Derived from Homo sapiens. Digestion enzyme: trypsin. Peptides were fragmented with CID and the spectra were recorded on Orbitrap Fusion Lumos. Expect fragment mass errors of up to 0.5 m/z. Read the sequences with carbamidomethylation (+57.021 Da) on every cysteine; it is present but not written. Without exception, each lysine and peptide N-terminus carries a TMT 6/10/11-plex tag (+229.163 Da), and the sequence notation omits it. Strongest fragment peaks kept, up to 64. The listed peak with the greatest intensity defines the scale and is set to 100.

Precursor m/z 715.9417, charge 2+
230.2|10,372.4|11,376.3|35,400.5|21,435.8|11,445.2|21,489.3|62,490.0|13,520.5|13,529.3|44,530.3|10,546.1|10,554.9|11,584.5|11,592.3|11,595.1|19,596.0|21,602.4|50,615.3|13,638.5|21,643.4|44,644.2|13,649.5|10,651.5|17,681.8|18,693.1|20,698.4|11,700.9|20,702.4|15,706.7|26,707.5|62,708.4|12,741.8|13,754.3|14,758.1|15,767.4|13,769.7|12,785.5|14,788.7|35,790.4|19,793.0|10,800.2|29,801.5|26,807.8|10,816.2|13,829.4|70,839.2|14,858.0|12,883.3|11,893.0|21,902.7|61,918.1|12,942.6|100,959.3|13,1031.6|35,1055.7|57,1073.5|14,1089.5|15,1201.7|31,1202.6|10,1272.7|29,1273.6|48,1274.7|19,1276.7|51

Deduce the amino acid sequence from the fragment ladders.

For precursor m/z 715.9417 and charge 2+: neutral mass 1429.869 Da.

Here is the y series, read from the C-terminus and starting from water plus a proton (19.018):
y1 376.3: +357.3 = K(+229.16)
y2 489.3: +113.0 = L/I
y3 602.4: +113.1 = L/I
y5 902.7: +300.3 = a gap consistent with H + Y, or N + W
y6 1031.6: +128.9 = E
Last y ion to whole peptide (MH+): 399.3 = a gap consistent with A + V, or G + L/I, after taking off the terminal +229.16

b ladder as read from the N-terminus, with a proton (1.007) as the base:
b ion 529.3: +528.3 = a gap consistent with L/I + W, after taking off the terminal +229.16
b ion 643.4: +114.1 = N
b ion 829.4: +186.0 = W
b ion 942.6: +113.2 = L/I
b ion 1055.7: +113.1 = L/I
From the last b ion to the whole peptide (MH+ - H2O): 357.2 = K(+229.16)

Together the steps give [gap 399.3]ENWLLK, with each open stretch written as its mass. Read L as L or I.

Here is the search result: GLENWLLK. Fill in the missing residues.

399.3: (tmt)-GL, 399.268 by calculation
Its calculated mass is 1429.870 Da, and the precursor gives 1429.869.

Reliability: 99%
Fragment annotation:
| m/z | ion |
|---|---|
| 372.4 | a2 |
| 376.3 | y1 |
| 489.3 | y2 |
| 529.3 | b3 |
| 530.3 | b3 isotope |
| 584.5 | y3-18 |
| 602.4 | y3 |
| 643.4 | b4 |
| 644.2 | b4 isotope |
| 801.5 | a5 |
| 829.4 | b5 |
| 902.7 | y5 |
| 942.6 | b6 |
| 1031.6 | y6 |
| 1055.7 | b7 |